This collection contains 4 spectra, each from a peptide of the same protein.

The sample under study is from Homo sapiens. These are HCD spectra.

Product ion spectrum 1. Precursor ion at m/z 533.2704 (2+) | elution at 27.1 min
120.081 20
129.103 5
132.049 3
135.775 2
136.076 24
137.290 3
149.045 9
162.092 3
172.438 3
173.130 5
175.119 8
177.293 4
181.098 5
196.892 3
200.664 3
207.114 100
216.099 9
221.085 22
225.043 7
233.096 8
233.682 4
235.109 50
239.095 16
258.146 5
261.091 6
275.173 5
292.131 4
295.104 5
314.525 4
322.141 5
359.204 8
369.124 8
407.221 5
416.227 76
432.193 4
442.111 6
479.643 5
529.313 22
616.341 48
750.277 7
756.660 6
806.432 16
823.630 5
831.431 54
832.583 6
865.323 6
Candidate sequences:
  SFSQSLGPSR (very strong, 99%)
Fragment assignments: y1 +R (175.119); y3 +PS (359.204); y4 +G (416.227); y5 +L (529.313); y6 +S (616.341); y8 +SQ (831.431); b2 +SF (235.109); b3 +S (322.141); b4-H2O (432.193); a2 (207.114); SQ internal (216.099); SLG internal (258.146); imm. F (120.081)

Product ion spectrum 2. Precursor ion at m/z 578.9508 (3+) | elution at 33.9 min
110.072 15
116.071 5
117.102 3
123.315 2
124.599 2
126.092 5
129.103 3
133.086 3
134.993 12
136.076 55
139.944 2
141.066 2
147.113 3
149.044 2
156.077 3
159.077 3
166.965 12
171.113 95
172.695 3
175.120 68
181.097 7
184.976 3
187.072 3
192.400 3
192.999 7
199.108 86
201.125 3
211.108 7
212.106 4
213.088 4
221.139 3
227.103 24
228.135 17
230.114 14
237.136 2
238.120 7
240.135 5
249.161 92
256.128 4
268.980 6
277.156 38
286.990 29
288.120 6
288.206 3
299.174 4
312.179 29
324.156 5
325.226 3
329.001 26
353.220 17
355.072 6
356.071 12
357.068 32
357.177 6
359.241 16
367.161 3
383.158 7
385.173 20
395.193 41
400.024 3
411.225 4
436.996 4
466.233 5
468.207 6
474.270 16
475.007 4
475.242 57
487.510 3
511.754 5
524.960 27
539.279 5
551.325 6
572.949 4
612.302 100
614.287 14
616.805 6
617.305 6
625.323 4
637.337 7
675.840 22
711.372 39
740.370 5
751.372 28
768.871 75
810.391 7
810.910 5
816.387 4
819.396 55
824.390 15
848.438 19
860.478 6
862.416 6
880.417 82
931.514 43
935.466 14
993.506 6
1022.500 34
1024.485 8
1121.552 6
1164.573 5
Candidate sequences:
  PTGETQVSSHVHYHR (very strong, 99%)
Fragment assignments: y1 +R (175.120); y2 +H (312.179); y3 +Y (475.242); y4 +H (612.302); y5 +V (711.372); y6 +H (848.438); y7 +S (935.466); y8 +S (1022.500); y8^2 (511.754); y9 +V (1121.552); y10^2 +Q (625.323); y11^2 +T (675.840); y12^2 +E (740.370); y13^2 +G (768.871); y14^2 +T (819.396); b2 +PT (199.108); b3 +G (256.128); b4 +E (385.173); b6 +TQ (614.287); b10 (1024.485); y10-NH3^2 (616.805); y14-H2O^2 (810.391); b2-H2O (181.097); b4-H2O (367.161); b5-H2O (468.207); a2 (171.113); a3 (228.135); a4 (357.177); precursor-H2O^3 (572.949); TG-H2O internal (141.066); TG internal (159.077); GE internal (187.072); TQ internal (230.114); HV internal (237.136); TGE internal (288.120); imm. H (110.072); imm. Y (136.076); y10-NH3^2 isotope (617.305)

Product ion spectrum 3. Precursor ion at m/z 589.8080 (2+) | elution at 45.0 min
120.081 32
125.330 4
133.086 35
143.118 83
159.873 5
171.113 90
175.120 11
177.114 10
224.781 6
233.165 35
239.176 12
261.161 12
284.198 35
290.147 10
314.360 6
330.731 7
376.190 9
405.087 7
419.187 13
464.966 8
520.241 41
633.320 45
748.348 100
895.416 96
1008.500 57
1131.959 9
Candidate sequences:
  AVLFDITEDR (very strong, 99%)
Fragment assignments: y1 +R (175.120); y2 +D (290.147); y3 +E (419.187); y4 +T (520.241); y5 +I (633.320); y6 +D (748.348); y7 +F (895.416); y8 +L (1008.500); b2 +AV (171.113); b3 +L (284.198); a2 (143.118); LF-CO internal (233.165); LF internal (261.161); LFD internal (376.190); imm. F (120.081)

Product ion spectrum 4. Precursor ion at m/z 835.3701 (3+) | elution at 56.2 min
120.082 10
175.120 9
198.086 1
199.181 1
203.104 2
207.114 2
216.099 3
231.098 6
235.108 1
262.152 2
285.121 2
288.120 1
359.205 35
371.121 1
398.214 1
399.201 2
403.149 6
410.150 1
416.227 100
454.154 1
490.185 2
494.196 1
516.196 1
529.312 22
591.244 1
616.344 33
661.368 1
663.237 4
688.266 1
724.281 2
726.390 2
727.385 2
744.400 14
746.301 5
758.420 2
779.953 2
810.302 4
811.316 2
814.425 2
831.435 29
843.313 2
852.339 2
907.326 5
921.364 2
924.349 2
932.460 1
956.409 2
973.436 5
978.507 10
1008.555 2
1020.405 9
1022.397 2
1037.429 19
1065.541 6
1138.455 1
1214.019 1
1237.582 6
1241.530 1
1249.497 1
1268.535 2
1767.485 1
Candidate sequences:
  C[Carbamidomethyl]PLC[Carbamidomethyl]MFN[Deamidated]ITEGDSFSQSLGPSR (very strong, 99%)
Fragment assignments: y1 +R (175.120); y2 +S (262.152); y3 +P (359.205); y4 +G (416.227); y5 +L (529.312); y6 +S (616.344); y7 +Q (744.400); y8 +S (831.435); y9 +F (978.507); y10 +S (1065.541); y12 +GD (1237.582); b7 (924.349); b8 +I (1037.429); y4-H2O (398.214); y4-NH3 (399.201); y7-H2O (726.390); b7-NH3 (907.326); b8-NH3 (1020.405); SQ-H2O internal (198.086); TE-CO internal (203.104); SF-CO internal (207.114); SQ internal (216.099); TE internal (231.098); SF internal (235.108); TEG internal (288.120); TEGD internal (403.149); imm. F (120.082)

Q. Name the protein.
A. E3 ubiquitin-protein ligase RNF43 (RNF43, Q68DV7).

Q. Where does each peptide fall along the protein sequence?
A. AVLFDITEDR (136-145), CPLCMFNITEGDSFSQSLGPSR (309-330), SFSQSLGPSR (321-330), PTGETQVSSHVHYHR (538-552).

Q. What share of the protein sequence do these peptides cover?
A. That is 47 of 783 residues, so 6%.